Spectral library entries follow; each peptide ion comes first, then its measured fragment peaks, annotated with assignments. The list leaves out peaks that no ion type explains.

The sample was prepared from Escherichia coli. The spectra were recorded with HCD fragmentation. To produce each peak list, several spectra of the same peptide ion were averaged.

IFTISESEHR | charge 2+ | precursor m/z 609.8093
mass:86.0972 rel:1.000 label:L/I immonium
mass:102.0555 rel:0.078 label:E immonium
mass:110.0717 rel:0.239 label:H immonium
mass:120.0811 rel:0.583 label:F immonium
mass:175.1191 rel:0.281 label:y1
mass:187.1443 rel:0.257 label:TI-CO internal
mass:197.1290 rel:0.069 label:TI-H2O internal
mass:201.1235 rel:0.070 label:IS internal
mass:215.1394 rel:0.112 label:TI internal
mass:233.1652 rel:0.582 label:a2
mass:249.1233 rel:0.081 label:FT internal
mass:261.1598 rel:0.358 label:b2
mass:312.1790 rel:0.170 label:y2
mass:344.1976 rel:0.189 label:b3-H2O
mass:362.2084 rel:0.174 label:b3
mass:470.7293 rel:0.067 label:y8-H2O^2+
mass:479.7335 rel:0.087 label:y8^2+
mass:528.2533 rel:0.155 label:y4
mass:544.2611 rel:0.078 label:y9-H2O^2+
mass:553.2680 rel:0.073 label:y9^2+
mass:600.8099 rel:0.066 label:precursor-H2O^2+
mass:657.2960 rel:0.115 label:y5
mass:744.3272 rel:0.659 label:y6
mass:857.4113 rel:0.255 label:y7
mass:958.4599 rel:0.502 label:y8
mass:1105.5254 rel:0.065 label:y9
Chance of being right: 99%

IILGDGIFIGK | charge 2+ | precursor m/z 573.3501
mass:120.0812 rel:0.192 label:F immonium
mass:129.1026 rel:0.100 label:y1-H2O
mass:130.0865 rel:0.059 label:y1-NH3
mass:147.1130 rel:0.097 label:y1
mass:186.1234 rel:0.027 label:y2-H2O
mass:199.1807 rel:1.000 label:a2
mass:204.1346 rel:0.173 label:y2
mass:227.1757 rel:0.373 label:b2
mass:317.2186 rel:0.137 label:y3
mass:318.2180 rel:0.021 label:y3 isotope
mass:433.2081 rel:0.056 label:DGIF internal
mass:464.2872 rel:0.204 label:y4
mass:634.3933 rel:0.095 label:y6
mass:749.4226 rel:0.040 label:y7
mass:806.4394 rel:0.196 label:y8
mass:919.5255 rel:0.285 label:y9
mass:1032.6053 rel:0.022 label:y10
Chance of being right: 99%